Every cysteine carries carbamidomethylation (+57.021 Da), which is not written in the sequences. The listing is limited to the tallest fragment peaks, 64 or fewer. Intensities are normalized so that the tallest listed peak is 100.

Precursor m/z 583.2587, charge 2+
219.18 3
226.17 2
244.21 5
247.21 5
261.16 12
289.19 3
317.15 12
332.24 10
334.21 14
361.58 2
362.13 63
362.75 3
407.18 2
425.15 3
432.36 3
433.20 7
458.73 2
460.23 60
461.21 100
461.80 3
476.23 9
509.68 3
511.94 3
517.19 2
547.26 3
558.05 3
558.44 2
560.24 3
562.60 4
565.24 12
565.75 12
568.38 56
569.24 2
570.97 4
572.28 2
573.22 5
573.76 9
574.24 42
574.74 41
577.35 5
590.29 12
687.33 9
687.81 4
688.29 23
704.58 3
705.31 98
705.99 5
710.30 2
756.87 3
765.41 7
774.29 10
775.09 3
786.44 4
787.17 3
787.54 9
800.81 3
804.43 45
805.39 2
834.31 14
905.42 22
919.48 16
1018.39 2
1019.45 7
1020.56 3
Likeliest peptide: (+27.99)-WFVDEEANK, 0.90
Explained intensity: 60%
Bonds covered: 7 of 8
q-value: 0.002
Precursor neutral mass: 1164.503 Da
Stretches of unproven order: none
Annotated peaks: 244.21 y2-17, 261.16 y2, 332.24 y3, 334.21 a2, 362.13 b2, 433.20 a3, 461.21 y4 or b3, 476.23 y8^2+, 572.28 y5-18, 573.22 y5-17, 574.24 prec-18^2+, 590.29 y5, 687.33 b5-18 or y6-18, 688.29 y6-17, 705.31 y6, 786.44 y7-18, 804.43 y7, 805.39 y7 isotope, 834.31 b6, 905.42 b7, 1019.45 b8, 1020.56 b8 isotope

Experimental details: The sample material stems from Prymnesium parvum. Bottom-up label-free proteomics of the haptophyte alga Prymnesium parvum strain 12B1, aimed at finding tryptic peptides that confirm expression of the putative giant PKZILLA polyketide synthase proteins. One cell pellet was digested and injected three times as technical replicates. Experimental condition: strain: 12B1; material: lyophilized cell pellet; extract: tryptic peptides (urea/SDS lysate). Proteins were digested with trypsin. Acquired on Orbitrap Fusion with CID. Fragments were measured at unit resolution, so match them within 0.5 m/z.